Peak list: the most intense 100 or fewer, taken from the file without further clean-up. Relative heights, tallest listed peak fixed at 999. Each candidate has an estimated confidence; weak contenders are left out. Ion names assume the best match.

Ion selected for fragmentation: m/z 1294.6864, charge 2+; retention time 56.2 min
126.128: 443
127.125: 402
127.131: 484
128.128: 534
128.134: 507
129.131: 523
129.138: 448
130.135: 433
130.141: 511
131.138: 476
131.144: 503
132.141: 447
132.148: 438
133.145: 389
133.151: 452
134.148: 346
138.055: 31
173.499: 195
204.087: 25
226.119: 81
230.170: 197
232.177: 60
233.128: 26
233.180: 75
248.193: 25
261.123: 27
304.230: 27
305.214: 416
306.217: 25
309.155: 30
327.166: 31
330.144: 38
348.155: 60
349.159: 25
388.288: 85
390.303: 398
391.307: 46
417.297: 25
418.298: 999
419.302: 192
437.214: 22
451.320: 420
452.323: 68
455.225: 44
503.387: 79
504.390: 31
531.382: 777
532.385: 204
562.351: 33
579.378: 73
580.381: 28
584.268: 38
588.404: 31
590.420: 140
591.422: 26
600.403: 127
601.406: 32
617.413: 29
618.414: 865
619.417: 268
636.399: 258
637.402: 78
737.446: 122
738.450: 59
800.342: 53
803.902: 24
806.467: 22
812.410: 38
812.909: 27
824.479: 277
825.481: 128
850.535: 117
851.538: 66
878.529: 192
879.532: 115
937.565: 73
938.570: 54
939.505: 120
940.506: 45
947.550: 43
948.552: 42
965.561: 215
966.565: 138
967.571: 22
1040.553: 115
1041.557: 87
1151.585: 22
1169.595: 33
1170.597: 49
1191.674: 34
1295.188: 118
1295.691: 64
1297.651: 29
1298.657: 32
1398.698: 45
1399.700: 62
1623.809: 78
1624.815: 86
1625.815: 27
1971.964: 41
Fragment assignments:
451.320 y1+
579.378 y2+
636.399 y3+
737.446 y4+
824.479 y5+
939.505 y6+
1040.553 y7+
1169.595 y8+
1297.651 y9+
1398.698 y10+
1623.809 y12+
812.410 y12++
418.298 b1+
531.382 b2+
618.414 b3+
878.529 b5+
965.561 b6+
562.351 y2-NH3+
806.467 y5-H2O+
1151.585 y8-H2O+
803.902 y12-NH3++
600.403 b3-H2O+
947.550 b6-H2O+
390.303 a1+
503.387 a2+
590.420 a3+
850.535 a5+
937.565 a6+
226.119 int PQ
233.128 int PY-CO
261.123 int PY
309.155 int PQT-H2O
327.166 int PQT
330.144 int SPY-H2O
348.155 int SPY
455.225 int PQTQ
584.268 int PQTQE
305.214 cleaved tag
126.128 reporter ion
127.125 reporter ion
127.131 reporter ion
128.128 reporter ion
128.134 reporter ion
129.131 reporter ion
129.138 reporter ion
130.135 reporter ion
130.141 reporter ion
131.138 reporter ion
131.144 reporter ion
132.141 reporter ion
132.148 reporter ion
133.145 reporter ion
133.151 reporter ion
134.148 reporter ion
306.217 cleaved tag isotope
349.159 int SPY isotope
391.307 a1+ isotope
419.302 b1+ isotope
452.323 y1+ isotope
504.390 a2+ isotope
532.385 b2+ isotope
580.381 y2+ isotope
591.422 a3+ isotope
601.406 b3-H2O+ isotope
619.417 b3+ isotope
637.402 y3+ isotope
738.450 y4+ isotope
812.909 y12++ isotope
825.481 y5+ isotope
851.538 a5+ isotope
879.532 b5+ isotope
938.570 a6+ isotope
940.506 y6+ isotope
948.552 b6-H2O+ isotope
966.565 b6+ isotope
967.571 b6+ 2nd isotope
1041.557 y7+ isotope
1298.657 y9+ isotope
1399.700 y10+ isotope
1624.815 y12+ isotope
1625.815 y12+ 2nd isotope
Top hit: (tmtpro)-LLSPYSPQTQETDSTGQK(tmtpro)
Estimated confidence: 99%
Precursor error: -1.7 ppm; Bond coverage: 15 of 17; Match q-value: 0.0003; Order taken from the database: P4-Y5, P7-Q8

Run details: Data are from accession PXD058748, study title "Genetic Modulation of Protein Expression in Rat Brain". Origin (species): Rattus norvegicus. The sample: material: whole brain. The sample was digested using trypsin. Data were collected with HCD fragmentation on Orbitrap Fusion.